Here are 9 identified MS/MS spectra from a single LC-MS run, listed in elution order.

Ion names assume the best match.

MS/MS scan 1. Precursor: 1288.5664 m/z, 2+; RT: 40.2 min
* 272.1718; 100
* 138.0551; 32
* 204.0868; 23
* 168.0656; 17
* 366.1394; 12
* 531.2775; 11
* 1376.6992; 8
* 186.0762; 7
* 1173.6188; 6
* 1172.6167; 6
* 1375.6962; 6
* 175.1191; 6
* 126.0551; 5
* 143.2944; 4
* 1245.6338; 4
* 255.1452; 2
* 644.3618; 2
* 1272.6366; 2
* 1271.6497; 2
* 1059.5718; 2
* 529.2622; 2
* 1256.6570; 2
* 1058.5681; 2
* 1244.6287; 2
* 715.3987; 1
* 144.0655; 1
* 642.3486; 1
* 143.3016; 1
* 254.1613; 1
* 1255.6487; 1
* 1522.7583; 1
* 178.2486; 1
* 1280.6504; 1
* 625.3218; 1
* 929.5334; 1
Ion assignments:
| m/z | ion |
|---|---|
| 531.28 | y5+ |
| 644.36 | y6+ |
| 715.40 | y7+ |
| 929.53 | y9+ |
| 1058.57 | y10+ |
| 529.26 | b5+ |
| 642.35 | b6+ |
| 625.32 | b6-NH3+ |
| 138.06 | ox HexNAc fragment |
| 144.07 | ox HexNAc fragment |
| 168.07 | ox HexNAc-2H2O |
| 186.08 | ox HexNAc-H2O |
| 204.09 | ox HexNAc |
| 366.14 | ox HexHexNAc |
| 1172.62 | Y0+ |
| 1375.70 | Y1+ |
| 1059.57 | y10+ 13C |
| 1173.62 | Y0+ 13C |
| 1376.70 | Y1+ 13C |
Leading candidate: NETLALPAESK with an N-glycan of about 1404 Da, composition not settled, probability 0.90
Precursor neutral mass: 2575.118 Da

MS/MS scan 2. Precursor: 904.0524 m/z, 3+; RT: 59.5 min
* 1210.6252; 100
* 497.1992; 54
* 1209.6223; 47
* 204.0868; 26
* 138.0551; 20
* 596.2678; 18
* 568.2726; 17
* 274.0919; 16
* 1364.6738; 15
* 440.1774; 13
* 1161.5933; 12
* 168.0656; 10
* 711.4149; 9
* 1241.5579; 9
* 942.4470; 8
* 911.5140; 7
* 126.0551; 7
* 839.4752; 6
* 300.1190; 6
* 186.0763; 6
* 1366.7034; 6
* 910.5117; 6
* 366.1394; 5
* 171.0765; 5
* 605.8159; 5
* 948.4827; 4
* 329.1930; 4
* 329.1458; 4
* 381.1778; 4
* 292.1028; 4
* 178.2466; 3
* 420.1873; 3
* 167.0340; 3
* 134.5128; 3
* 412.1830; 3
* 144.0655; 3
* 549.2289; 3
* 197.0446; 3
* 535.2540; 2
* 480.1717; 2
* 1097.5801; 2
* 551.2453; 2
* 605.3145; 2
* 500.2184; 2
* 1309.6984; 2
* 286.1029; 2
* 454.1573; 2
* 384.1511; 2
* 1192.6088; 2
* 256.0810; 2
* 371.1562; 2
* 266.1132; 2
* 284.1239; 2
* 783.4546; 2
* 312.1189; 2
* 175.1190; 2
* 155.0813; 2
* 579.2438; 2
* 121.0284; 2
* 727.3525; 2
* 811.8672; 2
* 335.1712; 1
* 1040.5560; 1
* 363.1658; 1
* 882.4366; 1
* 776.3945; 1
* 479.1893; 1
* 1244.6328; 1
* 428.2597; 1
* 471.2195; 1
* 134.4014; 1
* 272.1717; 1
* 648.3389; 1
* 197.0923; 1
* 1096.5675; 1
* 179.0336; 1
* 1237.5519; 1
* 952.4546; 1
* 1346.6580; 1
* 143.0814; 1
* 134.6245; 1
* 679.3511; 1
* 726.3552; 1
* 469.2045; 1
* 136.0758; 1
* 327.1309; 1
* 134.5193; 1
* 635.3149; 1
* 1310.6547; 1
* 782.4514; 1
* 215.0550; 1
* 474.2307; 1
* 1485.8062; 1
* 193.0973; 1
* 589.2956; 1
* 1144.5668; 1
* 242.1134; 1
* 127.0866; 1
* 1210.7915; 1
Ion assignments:
| m/z | ion |
|---|---|
| 535.25 | y4+ |
| 648.34 | y5+ |
| 776.39 | y6+ |
| 948.48 | y8+ |
| 197.09 | b2-NH3+ |
| 882.44 | b8-H2O+ |
| 138.06 | ox HexNAc fragment |
| 144.07 | ox HexNAc fragment |
| 168.07 | ox HexNAc-2H2O |
| 186.08 | ox HexNAc-H2O |
| 204.09 | ox HexNAc |
| 274.09 | ox NeuAc-H2O |
| 292.10 | ox NeuAc |
| 366.14 | ox HexHexNAc |
| 1161.59 | Y0+ |
| 1364.67 | Y1+ |
Leading candidate: N[Glycan:HexNAc3Hex4NeuAc1]VTAQIC[Carbamidomethyl]IDK, probability 0.90
Modifications: an N-glycan of composition HexNAc3Hex4NeuAc1 on N1 and carbamidomethylation on C7; Molecular formula: C107H180N18O60S; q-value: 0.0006; Organism: Homo sapiens; Precursor neutral mass: 2709.135 Da

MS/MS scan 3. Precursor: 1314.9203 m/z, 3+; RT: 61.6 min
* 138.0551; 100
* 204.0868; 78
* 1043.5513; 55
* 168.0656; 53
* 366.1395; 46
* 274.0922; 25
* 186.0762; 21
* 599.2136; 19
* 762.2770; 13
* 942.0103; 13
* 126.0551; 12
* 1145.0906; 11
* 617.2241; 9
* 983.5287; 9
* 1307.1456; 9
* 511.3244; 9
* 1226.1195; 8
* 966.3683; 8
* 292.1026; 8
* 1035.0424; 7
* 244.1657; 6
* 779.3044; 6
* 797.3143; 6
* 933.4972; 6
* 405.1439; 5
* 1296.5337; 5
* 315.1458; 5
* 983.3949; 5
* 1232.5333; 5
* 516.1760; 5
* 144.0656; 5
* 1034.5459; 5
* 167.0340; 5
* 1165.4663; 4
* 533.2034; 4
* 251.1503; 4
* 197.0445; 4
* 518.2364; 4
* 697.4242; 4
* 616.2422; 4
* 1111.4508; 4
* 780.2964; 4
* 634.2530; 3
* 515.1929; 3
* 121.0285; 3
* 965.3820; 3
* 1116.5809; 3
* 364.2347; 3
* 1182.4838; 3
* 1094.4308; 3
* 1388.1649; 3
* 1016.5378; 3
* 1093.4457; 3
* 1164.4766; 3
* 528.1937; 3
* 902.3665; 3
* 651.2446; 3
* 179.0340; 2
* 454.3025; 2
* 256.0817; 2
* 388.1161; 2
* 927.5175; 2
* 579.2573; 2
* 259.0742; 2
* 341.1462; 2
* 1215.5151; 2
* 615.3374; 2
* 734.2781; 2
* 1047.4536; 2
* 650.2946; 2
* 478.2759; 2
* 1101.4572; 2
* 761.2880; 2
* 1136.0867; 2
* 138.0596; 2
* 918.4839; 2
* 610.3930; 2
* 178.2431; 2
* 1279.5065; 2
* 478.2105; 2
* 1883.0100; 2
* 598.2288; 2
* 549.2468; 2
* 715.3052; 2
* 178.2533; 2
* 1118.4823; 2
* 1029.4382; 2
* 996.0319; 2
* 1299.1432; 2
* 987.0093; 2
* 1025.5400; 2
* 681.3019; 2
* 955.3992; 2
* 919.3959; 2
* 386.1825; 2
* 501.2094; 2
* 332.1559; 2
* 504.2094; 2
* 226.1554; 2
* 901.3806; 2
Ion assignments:
| m/z | ion |
|---|---|
| 244.17 | y2+ |
| 454.30 | y4+ |
| 511.32 | y5+ |
| 610.39 | y6+ |
| 697.42 | y7+ |
| 927.52 | y9+ |
| 251.15 | b2+ |
| 364.23 | b3+ |
| 478.28 | b4+ |
| 615.34 | b5+ |
| 226.16 | y2-H2O+ |
| 138.06 | ox HexNAc fragment |
| 144.07 | ox HexNAc fragment |
| 168.07 | ox HexNAc-2H2O |
| 186.08 | ox HexNAc-H2O |
| 204.09 | ox HexNAc |
| 274.09 | ox NeuAc-H2O |
| 292.10 | ox NeuAc |
| 366.14 | ox HexHexNAc |
| 528.19 | ox Hex2HexNAc |
| 942.01 | Y0++ |
| 1043.55 | Y1++ |
| 1116.58 | Y1+Fuc++ |
| 1145.09 | Y2++ |
| 1226.12 | Y3++ |
| 1307.15 | Y4++ |
| 1388.16 | Y5++ |
| 1883.01 | Y0+ |
Leading candidate: LHINHNN[Glycan:HexNAc4Hex5Fuc1NeuAc1]LTESVGPLPK, probability 0.90
Modifications: an N-glycan of composition HexNAc4Hex5Fuc1NeuAc1 on N7; Molecular formula: C162H264N30O82; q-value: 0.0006; Organism: Homo sapiens; Precursor neutral mass: 3941.739 Da

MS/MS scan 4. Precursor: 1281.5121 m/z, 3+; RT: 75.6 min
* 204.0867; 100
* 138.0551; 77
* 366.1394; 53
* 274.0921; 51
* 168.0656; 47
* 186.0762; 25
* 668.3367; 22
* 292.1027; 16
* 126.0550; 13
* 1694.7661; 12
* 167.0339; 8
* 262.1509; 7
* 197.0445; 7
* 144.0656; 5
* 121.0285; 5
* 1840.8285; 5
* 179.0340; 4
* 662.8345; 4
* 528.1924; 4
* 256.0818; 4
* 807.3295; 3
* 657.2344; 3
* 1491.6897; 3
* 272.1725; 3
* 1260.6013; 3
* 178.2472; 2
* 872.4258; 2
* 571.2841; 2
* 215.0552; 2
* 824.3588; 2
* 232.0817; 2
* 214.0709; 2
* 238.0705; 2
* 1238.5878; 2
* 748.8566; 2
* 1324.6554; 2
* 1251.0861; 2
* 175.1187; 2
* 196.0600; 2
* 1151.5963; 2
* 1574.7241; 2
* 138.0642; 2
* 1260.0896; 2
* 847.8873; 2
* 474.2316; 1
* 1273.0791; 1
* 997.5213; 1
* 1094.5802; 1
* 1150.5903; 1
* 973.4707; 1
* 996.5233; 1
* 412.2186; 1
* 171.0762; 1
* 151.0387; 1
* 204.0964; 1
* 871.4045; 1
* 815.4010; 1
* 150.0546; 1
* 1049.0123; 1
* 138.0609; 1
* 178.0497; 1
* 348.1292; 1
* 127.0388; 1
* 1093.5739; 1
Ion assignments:
| m/z | ion |
|---|---|
| 175.12 | y1+ |
| 262.15 | y2+ |
| 474.23 | y4+ |
| 571.28 | y5+ |
| 668.34 | y6+ |
| 815.40 | y7+ |
| 872.43 | y8+ |
| 973.47 | y9+ |
| 824.36 | b7+ |
| 807.33 | b7-NH3+ |
| 138.06 | ox HexNAc fragment |
| 144.07 | ox HexNAc fragment |
| 168.07 | ox HexNAc-2H2O |
| 186.08 | ox HexNAc-H2O |
| 204.09 | ox HexNAc |
| 274.09 | ox NeuAc-H2O |
| 292.10 | ox NeuAc |
| 366.14 | ox HexHexNAc |
| 528.19 | ox Hex2HexNAc |
| 657.23 | ox HexHexNAcNeuAc |
| 847.89 | Y1++ |
| 1491.69 | Y0+ |
| 1694.77 | Y1+ |
| 1840.83 | Y1+Fuc+ |
Leading candidate: FEN[Glycan:HexNAc4Hex5Fuc1NeuAc2]QTGFPPPDSR, probability 0.90
Modifications: an N-glycan of composition HexNAc4Hex5Fuc1NeuAc2 on N3; Molecular formula: C156H240N24O87; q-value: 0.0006; Organism: Homo sapiens; Precursor neutral mass: 3841.514 Da

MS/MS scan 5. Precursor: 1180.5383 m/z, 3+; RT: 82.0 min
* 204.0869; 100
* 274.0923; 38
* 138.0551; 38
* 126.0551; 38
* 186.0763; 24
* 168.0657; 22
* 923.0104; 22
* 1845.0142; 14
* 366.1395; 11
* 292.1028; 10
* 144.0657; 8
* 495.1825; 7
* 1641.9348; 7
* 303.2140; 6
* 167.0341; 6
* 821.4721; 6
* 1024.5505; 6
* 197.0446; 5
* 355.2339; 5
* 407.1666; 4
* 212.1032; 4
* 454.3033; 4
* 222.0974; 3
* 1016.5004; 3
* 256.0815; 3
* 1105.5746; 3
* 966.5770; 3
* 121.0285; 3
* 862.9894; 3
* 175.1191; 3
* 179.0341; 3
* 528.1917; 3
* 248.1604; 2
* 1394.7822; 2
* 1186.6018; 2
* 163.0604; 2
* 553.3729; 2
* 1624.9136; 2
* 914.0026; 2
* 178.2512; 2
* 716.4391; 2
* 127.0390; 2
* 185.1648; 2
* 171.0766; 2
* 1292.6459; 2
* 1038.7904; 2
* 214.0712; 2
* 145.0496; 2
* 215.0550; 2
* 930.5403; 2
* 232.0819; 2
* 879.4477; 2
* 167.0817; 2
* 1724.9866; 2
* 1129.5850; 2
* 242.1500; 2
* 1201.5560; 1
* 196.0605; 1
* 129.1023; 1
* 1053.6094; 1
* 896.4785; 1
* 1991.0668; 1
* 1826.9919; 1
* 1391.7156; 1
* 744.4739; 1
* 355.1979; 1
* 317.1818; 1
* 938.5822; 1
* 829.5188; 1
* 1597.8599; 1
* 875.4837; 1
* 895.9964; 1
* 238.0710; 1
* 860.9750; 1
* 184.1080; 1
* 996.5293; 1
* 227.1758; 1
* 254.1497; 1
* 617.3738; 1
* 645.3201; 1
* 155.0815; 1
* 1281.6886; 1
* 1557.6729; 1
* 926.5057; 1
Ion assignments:
| m/z | ion |
|---|---|
| 248.16 | y2+ |
| 926.51 | y8+ |
| 227.18 | b2+ |
| 355.23 | b3+ |
| 454.30 | b4+ |
| 553.37 | b5+ |
| 716.44 | b6+ |
| 829.52 | b7+ |
| 966.58 | b8+ |
| 1053.61 | b9+ |
| 1281.69 | b11+ |
| 1394.78 | b12+ |
| 129.10 | y1-H2O+ |
| 938.58 | a8+ |
| 138.06 | ox HexNAc fragment |
| 144.07 | ox HexNAc fragment |
| 168.07 | ox HexNAc-2H2O |
| 186.08 | ox HexNAc-H2O |
| 204.09 | ox HexNAc |
| 274.09 | ox NeuAc-H2O |
| 292.10 | ox NeuAc |
| 366.14 | ox HexHexNAc |
| 528.19 | ox Hex2HexNAc |
| 821.47 | Y0++ |
| 923.01 | Y1++ |
| 1024.55 | Y2++ |
| 1105.57 | Y3++ |
| 1186.60 | Y4++ |
| 1641.93 | Y0+ |
| 1845.01 | Y1+ |
| 1991.07 | Y1+Fuc+ |
| 242.15 | internal LQ |
Leading candidate: LLQVVYLHSNN[Glycan:HexNAc4Hex4Fuc1NeuAc1]ITK, probability 0.90
Modifications: an N-glycan of composition HexNAc4Hex4Fuc1NeuAc1 on N11; Molecular formula: C148H243N25O73; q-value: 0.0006; Organism: Homo sapiens; Precursor neutral mass: 3538.593 Da

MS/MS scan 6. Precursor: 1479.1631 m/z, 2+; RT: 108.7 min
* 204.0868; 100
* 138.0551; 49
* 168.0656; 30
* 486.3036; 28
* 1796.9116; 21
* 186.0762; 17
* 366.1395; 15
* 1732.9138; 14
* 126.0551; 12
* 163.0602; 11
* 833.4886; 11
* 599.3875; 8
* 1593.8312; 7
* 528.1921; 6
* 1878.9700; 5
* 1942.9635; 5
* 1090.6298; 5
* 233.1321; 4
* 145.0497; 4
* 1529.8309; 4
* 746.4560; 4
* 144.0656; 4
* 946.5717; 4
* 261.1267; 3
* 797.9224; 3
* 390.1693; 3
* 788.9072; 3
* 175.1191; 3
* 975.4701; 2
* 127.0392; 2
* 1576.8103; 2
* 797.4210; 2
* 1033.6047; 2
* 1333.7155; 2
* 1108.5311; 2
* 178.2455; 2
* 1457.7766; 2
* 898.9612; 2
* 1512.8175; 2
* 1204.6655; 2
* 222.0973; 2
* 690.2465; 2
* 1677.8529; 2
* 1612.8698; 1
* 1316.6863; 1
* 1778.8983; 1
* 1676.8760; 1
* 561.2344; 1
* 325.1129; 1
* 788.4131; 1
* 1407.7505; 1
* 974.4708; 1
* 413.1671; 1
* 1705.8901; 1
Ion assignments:
| m/z | ion |
|---|---|
| 175.12 | y1+ |
| 486.30 | y4+ |
| 599.39 | y5+ |
| 746.46 | y6+ |
| 833.49 | y7+ |
| 946.57 | y8+ |
| 1033.60 | y9+ |
| 1090.63 | y10+ |
| 1204.67 | y11+ |
| 1333.72 | y12+ |
| 261.13 | b2+ |
| 390.17 | b3+ |
| 561.23 | b5+ |
| 1108.53 | b10+ |
| 1316.69 | y12-NH3+ |
| 233.13 | a2+ |
| 138.06 | ox HexNAc fragment |
| 144.07 | ox HexNAc fragment |
| 168.07 | ox HexNAc-2H2O |
| 186.08 | ox HexNAc-H2O |
| 204.09 | ox HexNAc |
| 366.14 | ox HexHexNAc |
| 528.19 | ox Hex2HexNAc |
| 797.42 | Y0++ |
| 898.96 | Y1++ |
| 1593.83 | Y0+ |
| 1796.91 | Y1+ |
| 1942.96 | Y1+Fuc+ |
| 797.92 | Y0++ 13C |
Leading candidate: M[Oxidation]IEN[Glycan:HexNAc2Hex5Fuc1]GSLSFLPTLR as its M+1 isotope, probability 0.90
Modifications: oxidation on M1 and an N-glycan of composition HexNAc2Hex5Fuc1 on N4; Molecular formula: C122H202N20O61S; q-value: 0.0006; Organism: Homo sapiens; Precursor neutral mass: 2956.312 Da (M+1 peak)

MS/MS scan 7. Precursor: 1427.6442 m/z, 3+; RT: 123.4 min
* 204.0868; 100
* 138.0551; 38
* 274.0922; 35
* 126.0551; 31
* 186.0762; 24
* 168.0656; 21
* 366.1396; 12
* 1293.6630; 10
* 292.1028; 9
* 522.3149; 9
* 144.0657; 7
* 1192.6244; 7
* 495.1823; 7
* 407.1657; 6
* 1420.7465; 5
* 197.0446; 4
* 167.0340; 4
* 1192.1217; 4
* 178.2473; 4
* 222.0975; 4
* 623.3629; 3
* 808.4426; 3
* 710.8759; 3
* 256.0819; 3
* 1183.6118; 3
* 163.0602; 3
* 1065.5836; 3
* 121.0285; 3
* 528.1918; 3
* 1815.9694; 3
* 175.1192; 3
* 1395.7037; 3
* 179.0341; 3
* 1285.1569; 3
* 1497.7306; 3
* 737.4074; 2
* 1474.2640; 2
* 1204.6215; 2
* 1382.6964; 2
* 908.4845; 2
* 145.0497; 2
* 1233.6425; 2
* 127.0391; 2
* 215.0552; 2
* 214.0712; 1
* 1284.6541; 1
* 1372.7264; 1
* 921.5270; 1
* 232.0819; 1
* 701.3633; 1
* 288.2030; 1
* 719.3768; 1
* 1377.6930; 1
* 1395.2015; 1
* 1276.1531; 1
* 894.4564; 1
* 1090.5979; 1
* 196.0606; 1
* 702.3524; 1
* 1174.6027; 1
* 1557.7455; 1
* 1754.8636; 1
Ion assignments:
| m/z | ion |
|---|---|
| 175.12 | y1+ |
| 288.20 | y2+ |
| 522.31 | y4+ |
| 623.36 | y5+ |
| 737.41 | y6+ |
| 808.44 | y7+ |
| 921.53 | y8+ |
| 1065.58 | y10+ |
| 719.38 | b7+ |
| 1204.62 | b12+ |
| 701.36 | b7-H2O+ |
| 702.35 | b7-NH3+ |
| 138.06 | ox HexNAc fragment |
| 144.07 | ox HexNAc fragment |
| 168.07 | ox HexNAc-2H2O |
| 186.08 | ox HexNAc-H2O |
| 204.09 | ox HexNAc |
| 274.09 | ox NeuAc-H2O |
| 292.10 | ox NeuAc |
| 366.14 | ox HexHexNAc |
| 528.19 | ox Hex2HexNAc |
| 1192.12 | Y0++ |
| 1293.66 | Y1++ |
| 1395.20 | Y2++ |
| 1192.62 | Y0++ 13C |
| 1395.70 | Y2++ 13C |
Leading candidate: LGLSFNSISAVDNGSLANTPHLR plus an N-glycan near 1898 Da; its composition is open, probability 0.90
Precursor neutral mass: 4279.911 Da

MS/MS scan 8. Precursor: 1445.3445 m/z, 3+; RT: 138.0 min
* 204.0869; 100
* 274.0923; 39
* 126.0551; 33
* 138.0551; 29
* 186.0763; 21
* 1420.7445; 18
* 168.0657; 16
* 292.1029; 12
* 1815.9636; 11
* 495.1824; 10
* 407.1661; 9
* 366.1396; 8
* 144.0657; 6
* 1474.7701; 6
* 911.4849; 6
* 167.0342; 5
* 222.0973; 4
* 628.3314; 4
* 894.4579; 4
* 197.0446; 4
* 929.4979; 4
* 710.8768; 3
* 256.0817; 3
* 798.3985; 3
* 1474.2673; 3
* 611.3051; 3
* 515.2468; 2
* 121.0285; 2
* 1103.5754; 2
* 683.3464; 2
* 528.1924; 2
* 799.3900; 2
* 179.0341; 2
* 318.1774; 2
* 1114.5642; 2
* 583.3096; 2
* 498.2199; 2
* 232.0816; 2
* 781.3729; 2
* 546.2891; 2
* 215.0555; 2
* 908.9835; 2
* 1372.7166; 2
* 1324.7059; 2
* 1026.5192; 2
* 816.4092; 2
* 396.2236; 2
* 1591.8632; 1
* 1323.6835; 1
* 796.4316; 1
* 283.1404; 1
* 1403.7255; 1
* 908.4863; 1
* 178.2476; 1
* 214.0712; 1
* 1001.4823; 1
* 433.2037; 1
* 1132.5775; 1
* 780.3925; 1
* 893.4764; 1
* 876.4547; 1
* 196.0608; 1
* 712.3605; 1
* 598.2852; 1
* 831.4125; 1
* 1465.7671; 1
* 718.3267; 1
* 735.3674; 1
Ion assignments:
| m/z | ion |
|---|---|
| 318.18 | y3+ |
| 433.20 | y4+ |
| 546.29 | y5+ |
| 683.35 | y6+ |
| 796.43 | y7+ |
| 1026.52 | y9+ |
| 1323.68 | y12+ |
| 1420.74 | y13+ |
| 710.88 | y13++ |
| 1815.96 | y17+ |
| 908.49 | y17++ |
| 515.25 | b5+ |
| 628.33 | b6+ |
| 816.41 | b8+ |
| 929.50 | b9+ |
| 1324.71 | b13+ |
| 498.22 | b5-NH3+ |
| 611.31 | b6-NH3+ |
| 798.40 | b8-H2O+ |
| 799.39 | b8-NH3+ |
| 911.48 | b9-H2O+ |
| 138.06 | ox HexNAc fragment |
| 144.07 | ox HexNAc fragment |
| 168.07 | ox HexNAc-2H2O |
| 186.08 | ox HexNAc-H2O |
| 204.09 | ox HexNAc |
| 274.09 | ox NeuAc-H2O |
| 292.10 | ox NeuAc |
| 366.14 | ox HexHexNAc |
| 528.19 | ox Hex2HexNAc |
| 1372.72 | Y0++ |
| 1474.27 | Y1++ |
| 283.14 | internal PQG |
| 396.22 | internal IPQG |
| 908.98 | y17++ 13C |
| 1474.77 | Y1++ 13C |
Leading candidate: IADTN[Glycan:HexNAc4Hex3NeuAc1]ITSIPQGLPPSLTELHLDGNK, probability 0.90
Modifications: an N-glycan of composition HexNAc4Hex3NeuAc1 on N5; Molecular formula: C181H297N37O84; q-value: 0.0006; Organism: Homo sapiens; Precursor neutral mass: 4333.012 Da

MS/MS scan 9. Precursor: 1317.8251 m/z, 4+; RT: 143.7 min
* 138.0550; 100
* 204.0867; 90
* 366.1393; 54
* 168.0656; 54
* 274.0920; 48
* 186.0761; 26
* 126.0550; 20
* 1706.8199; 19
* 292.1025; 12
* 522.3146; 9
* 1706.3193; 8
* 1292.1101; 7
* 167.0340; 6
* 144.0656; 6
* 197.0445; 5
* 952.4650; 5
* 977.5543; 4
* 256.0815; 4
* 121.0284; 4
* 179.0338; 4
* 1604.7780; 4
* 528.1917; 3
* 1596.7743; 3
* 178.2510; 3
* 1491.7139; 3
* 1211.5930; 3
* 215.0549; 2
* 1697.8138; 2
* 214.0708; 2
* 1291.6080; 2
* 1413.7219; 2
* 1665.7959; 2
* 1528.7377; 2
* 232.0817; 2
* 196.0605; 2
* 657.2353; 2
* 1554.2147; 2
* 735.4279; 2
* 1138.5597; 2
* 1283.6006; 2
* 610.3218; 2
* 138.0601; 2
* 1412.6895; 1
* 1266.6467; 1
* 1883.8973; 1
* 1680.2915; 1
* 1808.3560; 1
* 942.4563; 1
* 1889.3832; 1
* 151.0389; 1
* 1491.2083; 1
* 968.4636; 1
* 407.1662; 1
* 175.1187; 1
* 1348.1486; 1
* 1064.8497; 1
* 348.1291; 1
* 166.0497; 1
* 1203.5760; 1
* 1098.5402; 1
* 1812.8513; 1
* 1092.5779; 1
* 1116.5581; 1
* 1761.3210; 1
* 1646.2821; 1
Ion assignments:
| m/z | ion |
|---|---|
| 175.12 | y1+ |
| 522.31 | y4+ |
| 735.43 | y6+ |
| 977.55 | y8+ |
| 1092.58 | y9+ |
| 1266.65 | y11+ |
| 1413.72 | y12+ |
| 1528.74 | y13+ |
| 1665.80 | y14+ |
| 1812.85 | y15+ |
| 1883.90 | y16+ |
| 942.46 | y16++ |
| 1211.59 | y21++ |
| 1291.61 | y22++ |
| 1348.15 | y23++ |
| 1491.21 | y26++ |
| 610.32 | b6-NH3+ |
| 138.06 | ox HexNAc fragment |
| 144.07 | ox HexNAc fragment |
| 168.07 | ox HexNAc-2H2O |
| 186.08 | ox HexNAc-H2O |
| 204.09 | ox HexNAc |
| 274.09 | ox NeuAc-H2O |
| 292.10 | ox NeuAc |
| 366.14 | ox HexHexNAc |
| 528.19 | ox Hex2HexNAc |
| 657.24 | ox HexHexNAcNeuAc |
| 1604.78 | Y0++ |
| 1706.32 | Y1++ |
| 1491.71 | y26++ 13C |
| 1706.82 | Y1++ 13C |
Leading candidate: INGTQIC[Carbamidomethyl]PNDLVAFHDFSSDLENVPHLR carrying about 2060 Da of N-glycan of unsettled composition, probability 0.90
Precursor neutral mass: 5267.271 Da

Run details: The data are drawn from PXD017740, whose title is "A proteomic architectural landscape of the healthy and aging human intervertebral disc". Sample from Homo sapiens. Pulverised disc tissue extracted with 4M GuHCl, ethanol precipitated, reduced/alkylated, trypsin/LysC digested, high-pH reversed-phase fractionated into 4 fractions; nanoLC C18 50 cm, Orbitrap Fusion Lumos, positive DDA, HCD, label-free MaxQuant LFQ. Sample conditions: material: intervertebral disc; extract: 4M guanidine hydrochloride extract, tryptic peptides; fraction: high pH reversed-phase fraction 2. Cleavage enzyme: trypsin. The instrument was Orbitrap Fusion Lumos, and the fragmentation method was HCD.